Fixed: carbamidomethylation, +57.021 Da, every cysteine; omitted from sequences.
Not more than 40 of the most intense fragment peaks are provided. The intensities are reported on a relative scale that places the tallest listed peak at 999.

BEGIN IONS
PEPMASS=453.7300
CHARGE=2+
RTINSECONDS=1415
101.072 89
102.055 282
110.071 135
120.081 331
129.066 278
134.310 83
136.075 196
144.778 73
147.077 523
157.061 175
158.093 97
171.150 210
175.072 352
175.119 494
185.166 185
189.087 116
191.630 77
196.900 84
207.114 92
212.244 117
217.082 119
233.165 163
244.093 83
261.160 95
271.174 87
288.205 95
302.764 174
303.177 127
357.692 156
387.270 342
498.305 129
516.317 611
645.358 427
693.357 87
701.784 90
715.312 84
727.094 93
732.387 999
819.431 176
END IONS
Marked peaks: 175.119: y1 +R, 288.205: y2 +L, 387.270: y3 +V, 516.317: y4 +E, 645.358: y5 +E, 732.387: y6 +S, 819.431: y7 +S, 175.072: b2 +SS, 158.093: y1-NH3, 271.174: y2-NH3, 498.305: y4-H2O, 357.692: y6-H2O++, 157.061: b2-H2O, 244.093: b3-H2O, 147.077: a2, 189.087: SE-CO internal, 217.082: SE internal, 102.055: imm E
Leading candidate: SSSEEVLR - 0.99
Modified residues: none | Mass error: +0.0 ppm | Bond coverage: 7 of 7 | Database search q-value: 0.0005 | Source protein: Disheveled-associated activator of morphogenesis 1 (Daam1, A0A8I6GM04) | Protein positions: 799-806 | Species: Rattus norvegicus

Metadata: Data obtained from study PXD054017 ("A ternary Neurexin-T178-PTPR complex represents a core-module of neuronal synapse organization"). Organisms in this study: Mus musculus and Rattus norvegicus. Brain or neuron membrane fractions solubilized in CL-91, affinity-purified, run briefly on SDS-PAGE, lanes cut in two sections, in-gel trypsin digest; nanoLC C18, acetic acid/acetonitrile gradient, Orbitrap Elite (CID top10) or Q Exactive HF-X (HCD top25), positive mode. Peptides were generated by digestion with trypsin.